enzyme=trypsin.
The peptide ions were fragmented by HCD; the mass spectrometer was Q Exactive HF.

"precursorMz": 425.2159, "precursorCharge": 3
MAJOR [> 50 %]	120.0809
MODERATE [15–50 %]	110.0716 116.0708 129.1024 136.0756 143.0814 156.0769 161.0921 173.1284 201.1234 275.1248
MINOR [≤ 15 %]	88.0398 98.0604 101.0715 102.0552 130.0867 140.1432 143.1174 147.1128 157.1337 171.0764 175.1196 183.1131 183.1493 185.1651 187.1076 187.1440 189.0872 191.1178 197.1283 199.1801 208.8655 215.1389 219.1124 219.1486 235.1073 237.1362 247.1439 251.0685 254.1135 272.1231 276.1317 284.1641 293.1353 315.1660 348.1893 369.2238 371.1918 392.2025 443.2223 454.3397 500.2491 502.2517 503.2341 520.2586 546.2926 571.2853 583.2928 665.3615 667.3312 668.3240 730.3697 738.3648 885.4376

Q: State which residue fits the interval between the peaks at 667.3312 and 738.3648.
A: The step is 71.0336; alanine (A) has residue mass 71.0371 and matches it.

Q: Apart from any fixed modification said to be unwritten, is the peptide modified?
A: No modifications to list.

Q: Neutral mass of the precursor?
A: 1272.626 Da. Working: subtract the proton mass 1.00728 from the m/z, then multiply by 3.

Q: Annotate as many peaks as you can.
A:
120.0809 imm. F
173.1284 TV-28 internal
110.0716 imm. H
156.0769 y1
201.1234 TV internal
161.0921 a2
275.1248 y2-18
667.3312 y5
293.1353 y2
885.4376 y7
738.3648 y6
189.0872 b2
392.2025 y3
101.0715 imm. Q
191.1178 FA-28 internal
503.2341 y4-17
219.1124 FA internal
219.1486 VF-28 internal
520.2586 y4
272.1231 b3-18
171.0764 b2-18
237.1362 VH internal
443.2223 y7(2+)
183.1131 TV-18 internal
348.1893 TVF internal
502.2517 y4-18
371.1918 b4-18
247.1439 VF internal

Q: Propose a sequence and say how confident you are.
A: STTVFAFQVHH (99%)

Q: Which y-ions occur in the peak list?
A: y1, y2, y3, y4, y5, y6 and y7.

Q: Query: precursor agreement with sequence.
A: The calculated m/z equals 425.2157; accordingly, the error equals +0.6 ppm.